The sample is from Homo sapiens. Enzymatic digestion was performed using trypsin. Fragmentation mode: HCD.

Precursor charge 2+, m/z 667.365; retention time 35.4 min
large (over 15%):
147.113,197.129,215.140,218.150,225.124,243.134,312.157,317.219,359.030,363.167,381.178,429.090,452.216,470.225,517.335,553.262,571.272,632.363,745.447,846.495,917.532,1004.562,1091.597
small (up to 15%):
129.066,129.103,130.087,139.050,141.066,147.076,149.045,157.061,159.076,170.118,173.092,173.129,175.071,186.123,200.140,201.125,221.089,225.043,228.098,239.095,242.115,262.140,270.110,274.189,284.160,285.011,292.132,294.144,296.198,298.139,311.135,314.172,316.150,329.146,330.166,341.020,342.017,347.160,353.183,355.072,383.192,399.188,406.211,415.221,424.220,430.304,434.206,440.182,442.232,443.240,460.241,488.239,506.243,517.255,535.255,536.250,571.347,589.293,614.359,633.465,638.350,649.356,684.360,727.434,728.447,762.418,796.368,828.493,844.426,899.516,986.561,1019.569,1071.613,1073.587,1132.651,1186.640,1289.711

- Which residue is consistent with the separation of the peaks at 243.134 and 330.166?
  Observed difference: 87.032. Matching residue: serine (S). Residue mass: 87.032.

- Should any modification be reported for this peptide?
  Yes, report deamidation on N8.

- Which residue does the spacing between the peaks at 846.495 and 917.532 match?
  The gap is 71.037, which matches alanine (A), residue mass 71.037.

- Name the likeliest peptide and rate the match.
  #1 ELSSATLN[+0.9840]SIVAK | 0.99

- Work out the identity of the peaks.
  {"129.103": "y1-H2O+", "130.087": "y1-NH3+", "141.066": "int SA-H2O", "147.076": "int SS-CO", "147.113": "y1+", "157.061": "int SS-H2O", "159.076": "int SA", "173.092": "int AT", "175.071": "int SS", "200.140": "y2-H2O+", "201.125": "y2-NH3+", "215.140": "a2+", "218.150": "y2+", "225.124": "b2-H2O+", "243.134": "b2+", "298.139": "int LN[+0.9840]S-H2O", "312.157": "b3-H2O+", "316.150": "int LN[+0.9840]S", "317.219": "y3+", "330.166": "b3+", "347.160": "int SSAT", "399.188": "b4-H2O+", "415.221": "int N[+0.9840]SIV", "430.304": "y4+", "460.241": "a5+", "470.225": "b5-H2O+", "488.239": "b5+", "517.335": "y5+", "571.272": "b6-H2O+", "614.359": "y6-H2O+", "632.363": "y6+", "684.360": "b7-H2O+", "727.434": "y7-H2O+", "745.447": "y7+", "828.493": "y8-H2O+", "846.495": "y8+", "899.516": "y9-H2O+", "917.532": "y9+", "986.561": "y10-H2O+", "1004.562": "y10+", "1073.587": "y11-H2O+", "1091.597": "y11+"}

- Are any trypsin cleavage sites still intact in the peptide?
  Zero missed sites.

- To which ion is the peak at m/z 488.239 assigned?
  m/z 488.239: b5+, the first 5 residues (ELSSA), charge 1+.